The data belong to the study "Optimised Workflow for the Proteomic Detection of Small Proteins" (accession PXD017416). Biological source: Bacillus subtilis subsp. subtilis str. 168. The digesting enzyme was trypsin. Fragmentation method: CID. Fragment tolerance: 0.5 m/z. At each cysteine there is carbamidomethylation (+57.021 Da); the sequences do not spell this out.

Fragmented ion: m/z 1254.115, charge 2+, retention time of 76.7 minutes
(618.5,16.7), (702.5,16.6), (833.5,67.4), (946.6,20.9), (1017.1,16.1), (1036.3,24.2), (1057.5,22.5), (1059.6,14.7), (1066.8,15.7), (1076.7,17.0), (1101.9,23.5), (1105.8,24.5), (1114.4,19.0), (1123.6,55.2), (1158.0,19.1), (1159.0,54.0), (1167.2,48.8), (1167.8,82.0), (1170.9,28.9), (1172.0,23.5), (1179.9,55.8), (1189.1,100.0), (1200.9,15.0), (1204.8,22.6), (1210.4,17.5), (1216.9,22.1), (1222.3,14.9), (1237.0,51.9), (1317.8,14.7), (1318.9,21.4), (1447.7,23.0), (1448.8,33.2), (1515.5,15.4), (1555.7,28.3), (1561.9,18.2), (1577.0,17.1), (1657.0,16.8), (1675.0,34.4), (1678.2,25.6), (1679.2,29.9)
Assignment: SSPNTETLTQMIEEISQKLNML
Probability correct: 0.99
Chemical formula: C105H179N27O39S2; Monoisotopic mass: 2506.2295 Da; Matched intensity: 40%; Bond coverage: 10 of 21; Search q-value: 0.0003; Observed mass: 2506.215 Da; Cleavage: one end was not made by the enzyme
Peak assignments:
(618.5,16.7) [y5], (702.5,16.6) [unassigned], (833.5,67.4) [y7], (946.6,20.9) [y8], (1017.1,16.1) [unassigned], (1036.3,24.2) [unassigned], (1057.5,22.5) [unassigned], (1059.6,14.7) [b10], (1066.8,15.7) [unassigned], (1076.7,17.0) [unassigned], (1101.9,23.5) [unassigned], (1105.8,24.5) [unassigned], (1114.4,19.0) [unassigned], (1123.6,55.2) [unassigned], (1158.0,19.1) [unassigned], (1159.0,54.0) [unassigned], (1167.2,48.8) [y20²⁺], (1167.8,82.0) [unassigned], (1170.9,28.9) [unassigned], (1172.0,23.5) [unassigned], (1179.9,55.8) [unassigned], (1189.1,100.0) [b21²⁺], (1200.9,15.0) [unassigned], (1204.8,22.6) [y10], (1210.4,17.5) [unassigned], (1216.9,22.1) [unassigned], (1222.3,14.9) [unassigned], (1237.0,51.9) [unassigned], (1317.8,14.7) [y11], (1318.9,21.4) [unassigned], (1447.7,23.0) [unassigned], (1448.8,33.2) [y12], (1515.5,15.4) [unassigned], (1555.7,28.3) [unassigned], (1561.9,18.2) [b14], (1577.0,17.1) [y13], (1657.0,16.8) [b15-H2O], (1675.0,34.4) [b15], (1678.2,25.6) [y14], (1679.2,29.9) [y14 iso1]